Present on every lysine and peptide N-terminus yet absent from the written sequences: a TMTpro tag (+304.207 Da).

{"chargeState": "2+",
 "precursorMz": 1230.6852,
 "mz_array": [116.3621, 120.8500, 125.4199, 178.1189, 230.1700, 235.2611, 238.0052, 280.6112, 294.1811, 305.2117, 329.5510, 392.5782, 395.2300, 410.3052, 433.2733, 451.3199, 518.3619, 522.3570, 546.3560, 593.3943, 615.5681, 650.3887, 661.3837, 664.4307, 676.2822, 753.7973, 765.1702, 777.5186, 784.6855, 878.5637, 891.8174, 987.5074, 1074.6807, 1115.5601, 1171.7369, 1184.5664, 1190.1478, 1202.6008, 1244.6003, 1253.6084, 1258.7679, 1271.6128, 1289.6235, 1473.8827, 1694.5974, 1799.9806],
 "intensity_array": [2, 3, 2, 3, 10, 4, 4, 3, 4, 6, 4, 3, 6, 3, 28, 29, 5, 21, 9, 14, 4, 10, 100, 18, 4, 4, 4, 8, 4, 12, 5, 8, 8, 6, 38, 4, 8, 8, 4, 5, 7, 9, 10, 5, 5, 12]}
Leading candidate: QLDPGGDQSSPPVTLAAAK (0.99)
Mods: only the fixed ones
Molecular formula: C95[13C]14H180N24[15N]4O35
Intensity explained: 77%
Backbone bonds with an ion: 14 of 18
Neutral mass: 2459.356 Da
Residues whose order the peaks leave open: P4-D7, P12-V13
What each peak is: int PPV 294.18, cleaved tag 305.21, int PPVT 395.23, b(1) 433.27, y(1) 451.32, a(2) 518.36, y(2) 522.36, b(2) 546.36, y(3) 593.39, b(3) 661.38, y(4) 664.43, y(5) 777.52, y(6) 878.56, b(7) 987.51, y(8) 1074.68, b(8) 1115.56, y(9) 1171.74, b(9) 1202.60, y(10) 1258.77, b(10)-H2O 1271.61, b(10) 1289.62, y(16) 1799.98

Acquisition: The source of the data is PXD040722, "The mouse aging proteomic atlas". The specimen is from Mus musculus. Sample conditions: strain: C57BL/6J; genotype: wild type; mixed in run: ages 6, 15, 24 and 30 months. enzyme=trypsin. MS instrument: Orbitrap Fusion Lumos.